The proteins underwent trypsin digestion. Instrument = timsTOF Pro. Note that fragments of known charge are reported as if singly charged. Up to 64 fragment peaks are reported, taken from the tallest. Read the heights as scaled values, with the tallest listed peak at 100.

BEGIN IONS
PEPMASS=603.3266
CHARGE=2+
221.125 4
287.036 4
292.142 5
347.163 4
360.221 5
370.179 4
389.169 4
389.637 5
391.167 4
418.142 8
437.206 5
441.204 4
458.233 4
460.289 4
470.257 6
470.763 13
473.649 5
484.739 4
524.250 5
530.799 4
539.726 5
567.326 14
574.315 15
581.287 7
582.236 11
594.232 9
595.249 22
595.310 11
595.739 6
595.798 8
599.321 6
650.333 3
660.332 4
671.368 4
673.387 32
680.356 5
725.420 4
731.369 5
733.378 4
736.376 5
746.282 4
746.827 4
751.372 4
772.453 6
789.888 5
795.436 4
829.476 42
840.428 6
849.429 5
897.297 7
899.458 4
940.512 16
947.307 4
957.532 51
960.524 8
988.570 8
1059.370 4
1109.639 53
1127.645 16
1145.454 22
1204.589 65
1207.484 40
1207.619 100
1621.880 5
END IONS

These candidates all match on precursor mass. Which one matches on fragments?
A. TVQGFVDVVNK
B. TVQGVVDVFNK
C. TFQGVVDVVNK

C, peptide TFQGVVDVVNK. In terms of matched b and y ions, the counts are 3 for A, 0 for B and 6 for C.

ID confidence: 99%
Peak identities: {"360.221": "y3", "574.315": "y5", "673.387": "y6", "772.453": "y7", "829.476": "y8", "957.532": "y9", "940.512": "y9-NH3", "470.763": "y9-NH3++", "221.125": "a2"}